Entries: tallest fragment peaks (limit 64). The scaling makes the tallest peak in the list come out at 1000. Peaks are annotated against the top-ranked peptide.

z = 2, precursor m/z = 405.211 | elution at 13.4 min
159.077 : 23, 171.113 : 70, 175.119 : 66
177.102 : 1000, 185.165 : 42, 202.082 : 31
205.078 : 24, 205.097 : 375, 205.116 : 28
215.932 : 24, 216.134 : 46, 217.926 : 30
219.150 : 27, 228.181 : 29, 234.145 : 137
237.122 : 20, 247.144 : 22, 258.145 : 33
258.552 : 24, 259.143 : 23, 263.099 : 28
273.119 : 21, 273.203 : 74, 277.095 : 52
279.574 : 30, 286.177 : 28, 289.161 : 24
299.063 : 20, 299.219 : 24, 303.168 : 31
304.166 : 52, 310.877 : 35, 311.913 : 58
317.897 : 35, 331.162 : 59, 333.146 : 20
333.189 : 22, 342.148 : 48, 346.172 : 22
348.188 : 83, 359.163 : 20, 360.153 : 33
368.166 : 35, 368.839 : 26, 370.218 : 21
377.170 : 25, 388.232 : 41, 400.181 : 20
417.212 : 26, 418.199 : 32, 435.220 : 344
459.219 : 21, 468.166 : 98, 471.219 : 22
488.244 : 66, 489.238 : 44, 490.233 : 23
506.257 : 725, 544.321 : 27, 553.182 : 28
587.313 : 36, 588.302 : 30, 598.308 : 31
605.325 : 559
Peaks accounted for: 234.145: y2 +SK, 348.188: y3 +N, 435.220: y4 +S, 506.257: y5 +A, 605.325: y6 +V, 303.168: y6++, 205.097: b2 +GF, 304.166: b3 +V, 216.134: y2-H2O, 331.162: y3-NH3, 417.212: y4-H2O, 488.244: y5-H2O, 587.313: y6-H2O, 588.302: y6-NH3, 177.102: a2, 159.077: internal AS, 171.113: internal VA, 202.082: internal SN, 219.150: internal FV-CO, 247.144: internal FV, 258.145: internal VAS, 273.119: internal ASN, 360.153: internal ASNS
First choice: GFVASNSK (confident)
PTMs: none
Intensity explained: 74%
Precursor neutral mass: 808.407 Da

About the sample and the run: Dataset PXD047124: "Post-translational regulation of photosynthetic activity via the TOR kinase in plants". The sample was taken from Nicotiana benthamiana. Sample conditions: material: leaf; treatment: biotin labelling; time: 30 min; extract: streptavidin enrichment of biotinylated proteins. Enzymatic digestion was performed using trypsin. MS2 spectra: HCD, acquired on Q Exactive.